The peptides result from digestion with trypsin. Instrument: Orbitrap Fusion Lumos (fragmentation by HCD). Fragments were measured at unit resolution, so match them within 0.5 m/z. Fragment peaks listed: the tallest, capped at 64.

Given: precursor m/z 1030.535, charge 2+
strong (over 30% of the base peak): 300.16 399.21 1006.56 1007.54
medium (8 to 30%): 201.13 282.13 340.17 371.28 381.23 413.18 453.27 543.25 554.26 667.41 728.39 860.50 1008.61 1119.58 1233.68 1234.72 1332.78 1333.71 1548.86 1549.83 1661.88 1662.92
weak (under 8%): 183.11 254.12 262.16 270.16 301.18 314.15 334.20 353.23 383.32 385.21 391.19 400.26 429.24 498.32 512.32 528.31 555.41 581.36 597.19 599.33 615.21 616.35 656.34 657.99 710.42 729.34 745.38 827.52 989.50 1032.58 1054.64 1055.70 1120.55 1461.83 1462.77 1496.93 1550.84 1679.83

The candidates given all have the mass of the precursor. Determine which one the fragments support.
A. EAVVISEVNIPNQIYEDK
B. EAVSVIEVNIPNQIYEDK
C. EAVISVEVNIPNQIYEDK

A, i.e. EAVVISEVNIPNQIYEDK.

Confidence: firm
Explained peaks: 183.11 (b2-H2O) | 201.13 (b2) | 262.16 (y2) | 282.13 (b3-H2O) | 300.16 (b3) | 371.28 (a4) | 381.23 (b4-H2O) | 391.19 (y3) | 399.21 (b4) | 400.26 (b4 13C) | 512.32 (b5) | 554.26 (y4) | 555.41 (y4 13C) | 581.36 (b6-H2O) | 599.33 (b6) | 657.99 (y11-H2O(2+)) | 667.41 (y5) | 710.42 (b7-H2O) | 728.39 (b7) | 729.34 (b7 13C) | 827.52 (b8) | 989.50 (y8-NH3) | 1006.56 (y8) | 1007.54 (y8 13C) | 1054.64 (b10) | 1055.70 (b10 13C) | 1119.58 (y9) | 1120.55 (y9 13C) | 1233.68 (y10) | 1234.72 (y10 13C) | 1332.78 (y11) | 1333.71 (y11 13C) | 1461.83 (y12) | 1462.77 (y12 13C) | 1548.86 (y13) | 1549.83 (y13 13C) | 1661.88 (y14) | 1662.92 (y14 13C)